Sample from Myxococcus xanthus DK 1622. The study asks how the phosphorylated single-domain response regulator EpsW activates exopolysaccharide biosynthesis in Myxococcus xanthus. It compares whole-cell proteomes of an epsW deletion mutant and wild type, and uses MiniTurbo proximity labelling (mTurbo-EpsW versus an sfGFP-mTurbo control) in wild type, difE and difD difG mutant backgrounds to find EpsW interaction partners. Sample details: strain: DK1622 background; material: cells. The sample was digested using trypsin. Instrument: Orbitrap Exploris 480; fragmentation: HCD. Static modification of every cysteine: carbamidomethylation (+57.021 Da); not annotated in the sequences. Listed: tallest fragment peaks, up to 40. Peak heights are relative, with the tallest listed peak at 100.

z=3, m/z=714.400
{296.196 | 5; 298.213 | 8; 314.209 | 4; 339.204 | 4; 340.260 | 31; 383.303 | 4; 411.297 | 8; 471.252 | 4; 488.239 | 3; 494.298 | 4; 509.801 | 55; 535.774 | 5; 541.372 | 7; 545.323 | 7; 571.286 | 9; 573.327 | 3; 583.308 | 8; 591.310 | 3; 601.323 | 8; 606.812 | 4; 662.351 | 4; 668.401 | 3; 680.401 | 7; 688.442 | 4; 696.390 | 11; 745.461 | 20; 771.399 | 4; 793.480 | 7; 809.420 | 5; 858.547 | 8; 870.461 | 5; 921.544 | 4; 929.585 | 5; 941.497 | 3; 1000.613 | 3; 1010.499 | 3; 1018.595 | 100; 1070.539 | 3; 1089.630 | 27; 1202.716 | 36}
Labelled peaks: {"541.372": "y5", "688.442": "y6", "745.461": "y7", "858.547": "y8", "870.461": "b9", "929.585": "y9", "941.497": "b10", "1000.613": "y10", "1070.539": "b11"}
Possible peptides:
1. LAVTEDAAVAEAAALGFPVVVK [90%]
PTMs: none
Molecular formula: C98H161N23O30
Monoisotopic mass: 2140.1780 Da
Share of listed intensity explained: 13%
Backbone bonds with an ion: 9 of 21
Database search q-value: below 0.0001
Taxon: Myxococcus xanthus
Measured neutral mass: 2140.178 Da
Order taken from the database: L1-V9, P18-K22
Looks chimeric with: LILAPQLSVFLSK (2+, m/z 714.95): b3 340.260, b4 411.297, y4 494.298, y6 680.401, y7 793.480, y8 921.544, y9 1018.595, y10 1089.630, y11 1202.716